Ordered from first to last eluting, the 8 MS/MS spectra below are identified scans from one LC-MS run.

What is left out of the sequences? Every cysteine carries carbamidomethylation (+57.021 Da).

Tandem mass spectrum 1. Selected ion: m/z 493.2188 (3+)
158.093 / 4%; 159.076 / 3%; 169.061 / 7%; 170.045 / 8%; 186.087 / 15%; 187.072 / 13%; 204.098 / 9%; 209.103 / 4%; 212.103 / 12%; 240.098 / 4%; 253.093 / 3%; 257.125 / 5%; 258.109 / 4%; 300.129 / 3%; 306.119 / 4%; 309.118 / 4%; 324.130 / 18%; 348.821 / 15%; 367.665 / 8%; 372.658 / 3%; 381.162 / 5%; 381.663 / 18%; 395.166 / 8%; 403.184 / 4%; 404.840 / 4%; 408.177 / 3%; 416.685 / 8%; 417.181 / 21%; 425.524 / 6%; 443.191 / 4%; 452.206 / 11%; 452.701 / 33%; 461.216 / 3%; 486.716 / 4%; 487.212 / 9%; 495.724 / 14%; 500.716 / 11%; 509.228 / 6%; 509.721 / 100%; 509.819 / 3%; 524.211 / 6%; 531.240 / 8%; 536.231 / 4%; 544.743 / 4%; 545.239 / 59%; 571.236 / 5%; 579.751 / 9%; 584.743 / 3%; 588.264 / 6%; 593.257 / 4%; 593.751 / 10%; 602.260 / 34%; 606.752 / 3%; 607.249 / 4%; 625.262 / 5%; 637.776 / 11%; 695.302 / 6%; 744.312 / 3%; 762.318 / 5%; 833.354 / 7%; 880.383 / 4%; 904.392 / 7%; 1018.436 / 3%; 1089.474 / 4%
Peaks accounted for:
204.098: y2
187.072: b2
324.130: b3
395.166: b4
524.211: b5
625.262: b6
762.318: b7
381.663: b7^2+
833.354: b8
417.181: b8^2+
904.392: b9
452.701: b9^2+
1018.436: b10
509.721: b10^2+
1089.474: b11
545.239: b11^2+
602.260: b12^2+
637.776: b13^2+
186.087: y2-H2O
257.125: y3-H2O
258.109: y3-NH3
443.191: y5-NH3
169.061: b2-H2O
306.119: b3-H2O
607.249: b6-H2O
744.312: b7-H2O
372.658: b7-H2O^2+
408.177: b8-H2O^2+
500.716: b10-H2O^2+
536.231: b11-H2O^2+
593.257: b12-H2O^2+
593.751: b12-NH3^2+
159.076: a2
487.212: p-H2O^3+
209.103: int(HA)
253.093: int(DH)
300.129: int(NAN)
First choice: ADHAETHAANANANA
Match confidence: 0.99
Close rivals: none
Protein's organism: Ramazzottius varieornatus; Measured neutral mass: 1476.635 Da; Cleavage: one end was not made by the enzyme

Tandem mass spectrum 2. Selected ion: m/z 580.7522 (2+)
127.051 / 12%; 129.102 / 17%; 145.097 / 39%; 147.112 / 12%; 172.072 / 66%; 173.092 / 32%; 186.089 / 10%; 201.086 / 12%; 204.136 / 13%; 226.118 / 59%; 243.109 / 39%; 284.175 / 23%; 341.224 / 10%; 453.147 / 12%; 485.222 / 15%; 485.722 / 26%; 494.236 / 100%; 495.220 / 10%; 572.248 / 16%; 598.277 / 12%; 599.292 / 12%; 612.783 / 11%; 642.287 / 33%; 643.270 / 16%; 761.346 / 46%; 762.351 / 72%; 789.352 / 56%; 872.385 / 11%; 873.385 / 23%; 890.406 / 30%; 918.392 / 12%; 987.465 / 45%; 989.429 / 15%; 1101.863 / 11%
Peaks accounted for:
147.112: y1
284.175: y2
642.287: y6
789.352: y7
918.392: y8
989.429: y9
495.220: y9^2+
172.072: b2
243.109: b3
129.102: y1-H2O
572.248: p-NH3^2+
First choice: GNAEFGGEDHK
Match confidence: 0.99
Close rivals: none
Protein's organism: Ramazzottius varieornatus; Measured neutral mass: 1159.490 Da; Cleavage: one end was not made by the enzyme

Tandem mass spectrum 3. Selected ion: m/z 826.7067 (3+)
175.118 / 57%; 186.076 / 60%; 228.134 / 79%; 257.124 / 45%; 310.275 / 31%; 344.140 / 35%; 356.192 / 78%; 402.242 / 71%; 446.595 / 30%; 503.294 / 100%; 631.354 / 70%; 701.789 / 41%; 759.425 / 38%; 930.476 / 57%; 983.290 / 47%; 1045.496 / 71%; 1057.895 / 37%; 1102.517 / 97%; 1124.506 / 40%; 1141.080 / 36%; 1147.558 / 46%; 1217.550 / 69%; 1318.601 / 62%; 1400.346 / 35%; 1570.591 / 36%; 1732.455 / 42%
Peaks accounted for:
175.118: y1
402.242: y3
503.294: y4
631.354: y5
930.476: y8
1045.496: y9
1102.517: y10
1217.550: y11
1318.601: y12
228.134: b3
356.192: b4
257.124: int(QQ)
First choice: AGVQQGTNSDTTTDGN(+0.98)GNQQTNIR
Match confidence: 0.98
Close rivals: none
Protein's organism: Ramazzottius varieornatus; Measured neutral mass: 2477.098 Da

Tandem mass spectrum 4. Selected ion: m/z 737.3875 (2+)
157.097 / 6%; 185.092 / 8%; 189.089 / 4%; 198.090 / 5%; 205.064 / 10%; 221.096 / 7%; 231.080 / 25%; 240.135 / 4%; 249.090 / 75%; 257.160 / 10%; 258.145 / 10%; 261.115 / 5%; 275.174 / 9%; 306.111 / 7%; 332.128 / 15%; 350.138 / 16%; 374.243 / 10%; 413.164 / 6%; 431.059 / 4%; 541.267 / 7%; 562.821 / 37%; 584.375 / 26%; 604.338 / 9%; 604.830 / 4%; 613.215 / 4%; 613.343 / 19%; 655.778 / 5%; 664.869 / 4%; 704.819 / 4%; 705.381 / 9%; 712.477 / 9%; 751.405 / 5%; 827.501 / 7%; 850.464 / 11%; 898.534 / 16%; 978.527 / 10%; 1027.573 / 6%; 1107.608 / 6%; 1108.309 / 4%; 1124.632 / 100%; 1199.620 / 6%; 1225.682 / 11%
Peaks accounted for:
275.174: y2
374.243: y3
584.375: y5
712.477: y6
827.501: y7
898.534: y8
1027.573: y9
1124.632: y10
562.821: y10^2+
1225.682: y11
613.343: y11^2+
249.090: b2
350.138: b3
1199.620: b11
257.160: y2-H2O
258.145: y2-NH3
1107.608: y10-NH3
604.338: y11-H2O^2+
604.830: y11-NH3^2+
185.092: b2-CH4SO
231.080: b2-H2O
332.128: b3-H2O
221.096: a2
413.164: int(PEAD)
541.267: int(PEADK)
First choice: M(+15.99)TTPEADKPIVQK
Match confidence: 0.99
Close rivals: none
Protein's organism: Ramazzottius varieornatus; Measured neutral mass: 1472.760 Da; Cleavage: one end was not made by the enzyme

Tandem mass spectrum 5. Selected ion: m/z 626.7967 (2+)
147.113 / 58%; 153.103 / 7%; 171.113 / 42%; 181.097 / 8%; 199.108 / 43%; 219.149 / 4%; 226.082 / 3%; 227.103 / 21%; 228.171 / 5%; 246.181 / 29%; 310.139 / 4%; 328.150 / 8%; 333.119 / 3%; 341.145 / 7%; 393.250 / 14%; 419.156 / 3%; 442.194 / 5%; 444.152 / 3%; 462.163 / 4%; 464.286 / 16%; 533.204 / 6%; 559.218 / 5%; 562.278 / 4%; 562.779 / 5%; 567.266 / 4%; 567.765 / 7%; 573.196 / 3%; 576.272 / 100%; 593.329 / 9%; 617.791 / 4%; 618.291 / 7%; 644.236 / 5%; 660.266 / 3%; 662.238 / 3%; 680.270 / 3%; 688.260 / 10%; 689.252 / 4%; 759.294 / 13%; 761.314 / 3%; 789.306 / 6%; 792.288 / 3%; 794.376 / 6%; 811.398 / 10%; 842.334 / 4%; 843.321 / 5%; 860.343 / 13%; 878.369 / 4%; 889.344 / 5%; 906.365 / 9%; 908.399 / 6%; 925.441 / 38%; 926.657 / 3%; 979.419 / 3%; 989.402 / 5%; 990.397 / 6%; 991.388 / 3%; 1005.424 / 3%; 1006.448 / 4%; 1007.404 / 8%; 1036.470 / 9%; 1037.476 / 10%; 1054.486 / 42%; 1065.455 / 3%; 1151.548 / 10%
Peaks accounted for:
147.113: y1
246.181: y2
393.250: y3
464.286: y4
593.329: y5
811.398: y6
925.441: y7
1054.486: y8
576.272: y9^2+
199.108: b2
328.150: b3
442.194: b4
660.266: b5
789.306: b6
860.343: b7
1007.404: b8
228.171: y2-H2O
794.376: y6-NH3
1036.470: y8-H2O
567.266: y9-H2O^2+
181.097: b2-H2O
310.139: b3-H2O
842.334: b7-H2O
843.321: b7-NH3
989.402: b8-H2O
171.113: a2
761.314: a6
979.419: a8
617.791: p-H2O^2+
227.103: int(PE)
333.119: int(NW(+31.99))
341.145: int(PEN)
419.156: int(W(+31.99)EA)
444.152: int(ENW(+31.99)-H2O)
462.163: int(ENW(+31.99))
559.218: int(PENW(+31.99))
688.260: int(PENW(+31.99)E)
759.294: int(PENW(+31.99)EA)
990.397: b8-H2O 13C
1037.476: y8-H2O 13C
First choice: TPENW(+31.99)EAFVK
Match confidence: 0.90
Close rivals: none
Measured neutral mass: 1251.579 Da

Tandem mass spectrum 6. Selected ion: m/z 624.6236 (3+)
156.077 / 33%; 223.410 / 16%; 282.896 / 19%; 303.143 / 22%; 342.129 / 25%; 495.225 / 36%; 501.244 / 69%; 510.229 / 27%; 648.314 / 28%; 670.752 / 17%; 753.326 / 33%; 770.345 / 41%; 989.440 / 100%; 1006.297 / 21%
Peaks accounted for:
156.077: y1
303.143: y2
501.244: y4
648.314: y5
989.440: y8
495.225: y8^2+
770.345: b9
510.229: b7-H2O
753.326: b9-NH3
342.129: int(PED)
First choice: VGEGGGANQLPEDFPTFH
Match confidence: 0.90
Close rivals: none
Measured neutral mass: 1870.849 Da; Cleavage: one end was not made by the enzyme

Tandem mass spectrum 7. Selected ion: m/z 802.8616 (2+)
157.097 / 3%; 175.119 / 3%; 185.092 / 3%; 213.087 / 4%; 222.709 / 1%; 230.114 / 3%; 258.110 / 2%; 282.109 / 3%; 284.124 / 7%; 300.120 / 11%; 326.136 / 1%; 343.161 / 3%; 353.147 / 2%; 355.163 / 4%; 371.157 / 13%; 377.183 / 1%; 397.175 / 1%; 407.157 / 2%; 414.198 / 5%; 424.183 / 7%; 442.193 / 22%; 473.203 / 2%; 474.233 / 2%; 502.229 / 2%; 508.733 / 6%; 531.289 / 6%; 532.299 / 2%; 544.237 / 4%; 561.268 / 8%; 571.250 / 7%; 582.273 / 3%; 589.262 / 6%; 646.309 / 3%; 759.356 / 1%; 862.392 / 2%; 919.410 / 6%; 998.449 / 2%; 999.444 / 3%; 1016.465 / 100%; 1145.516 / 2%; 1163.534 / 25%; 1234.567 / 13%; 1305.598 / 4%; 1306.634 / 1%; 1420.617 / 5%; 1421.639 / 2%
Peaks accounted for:
175.119: y1
531.289: y4
646.309: y5
862.392: y7
919.410: y8
1016.465: y9
508.733: y9^2+
1163.534: y10
582.273: y10^2+
1234.567: y11
1305.598: y12
759.356: y14^2+
185.092: b2
300.120: b3
371.157: b4
442.193: b5
589.262: b6
998.449: y9-H2O
999.444: y9-NH3
1145.516: y10-H2O
282.109: b3-H2O
353.147: b4-H2O
424.183: b5-H2O
571.250: b6-H2O
157.097: a2
343.161: a4
414.198: a5
561.268: a6
213.087: int(PD)
258.110: int(DAA)
284.124: int(PDA)
355.163: int(PDAA)
502.229: int(PDAAF)
First choice: SPDAAFPGSEDNLER
Match confidence: 0.99
Close rivals: none
Protein's organism: Ramazzottius varieornatus; Measured neutral mass: 1603.709 Da; Cleavage: one end was not made by the enzyme

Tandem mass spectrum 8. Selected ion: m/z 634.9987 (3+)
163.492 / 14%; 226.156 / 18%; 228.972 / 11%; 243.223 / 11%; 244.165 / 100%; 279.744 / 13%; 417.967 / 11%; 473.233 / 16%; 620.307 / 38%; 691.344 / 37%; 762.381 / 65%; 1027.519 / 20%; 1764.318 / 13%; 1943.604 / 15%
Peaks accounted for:
244.165: y2
473.233: y5
620.307: y6
691.344: y7
762.381: y8
1027.519: b9
226.156: y2-H2O
First choice: VALNWTLDNIAAFGGDPK with an M+1 precursor
Match confidence: 0.90
Close rivals: none
Protein's organism: Ramazzottius varieornatus; Measured neutral mass: 1901.974 Da (M+1 peak)

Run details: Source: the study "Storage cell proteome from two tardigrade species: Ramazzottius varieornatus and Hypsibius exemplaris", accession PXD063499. The study covers Ramazzottius varieornatus and Hypsibius exemplaris. Storage cells from 100 starved adults per replicate isolated in HBSS, filtered (35 µm), processed with iST kit (lysis, trypsin digestion); nanoLC C18 120 min gradient, Orbitrap Exploris 480 with FAIMS (CV -45/-60), DDA HCD. Experimental condition: material: storage cells; treatment: starved 48 h. Peptides were produced with trypsin as the protease. Tandem mass spectra were obtained on Orbitrap Exploris 480 by means of HCD fragmentation.